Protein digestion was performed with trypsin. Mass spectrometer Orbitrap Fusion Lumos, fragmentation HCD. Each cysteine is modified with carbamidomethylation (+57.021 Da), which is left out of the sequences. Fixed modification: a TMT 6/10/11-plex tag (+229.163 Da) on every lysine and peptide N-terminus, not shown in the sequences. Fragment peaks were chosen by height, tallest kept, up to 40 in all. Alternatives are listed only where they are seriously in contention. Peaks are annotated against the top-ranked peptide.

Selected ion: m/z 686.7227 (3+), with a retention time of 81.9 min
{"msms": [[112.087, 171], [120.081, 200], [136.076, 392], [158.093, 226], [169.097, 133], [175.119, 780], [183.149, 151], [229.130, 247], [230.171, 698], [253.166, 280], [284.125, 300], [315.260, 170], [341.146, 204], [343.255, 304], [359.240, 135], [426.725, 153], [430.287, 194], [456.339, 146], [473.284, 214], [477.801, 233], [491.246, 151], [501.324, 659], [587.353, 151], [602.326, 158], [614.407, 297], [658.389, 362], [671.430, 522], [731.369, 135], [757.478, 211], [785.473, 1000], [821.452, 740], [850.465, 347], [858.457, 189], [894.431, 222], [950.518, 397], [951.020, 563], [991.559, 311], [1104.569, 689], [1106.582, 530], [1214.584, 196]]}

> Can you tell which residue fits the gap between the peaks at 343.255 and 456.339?
That is a gap of 113.084, so it matches leucine or isoleucine (L/I) (residue mass 113.084).

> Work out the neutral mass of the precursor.
In daltons, 2057.146, from (m/z − 1.00728) × 3.

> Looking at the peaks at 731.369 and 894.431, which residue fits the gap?
Observed difference: 163.062. Matching residue: tyrosine (Y). Residue mass: 163.063.

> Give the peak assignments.
112.087: Imm-R-17, 136.076: Imm-Y, 158.093: y1-17, 175.119: y1, 229.130: y2-17, 230.171: tag ion, 315.260: a1, 343.255: b1, 359.240: y3, 456.339: b2, 473.284: y5, 477.801: b6(2+), 602.326: y6, 731.369: y7, 850.465: b13(2+), 858.457: y15(2+), 894.431: y8, 1104.569: y10

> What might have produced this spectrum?
ILNDLRPLYEEGGIAR
Assignment confidence: firm, 99%
Alternatives: -
Another precursor seems to contribute: SIAIGNPADGIYAVEIAR, 3+, precursor 687.05. Ions: 430.287: b2, 501.324: b3, 587.353: y5, 614.407: b4, 658.389: y6, 671.430: b5, 785.473: b6, 821.452: y7, 991.559: y9, 1106.582: y10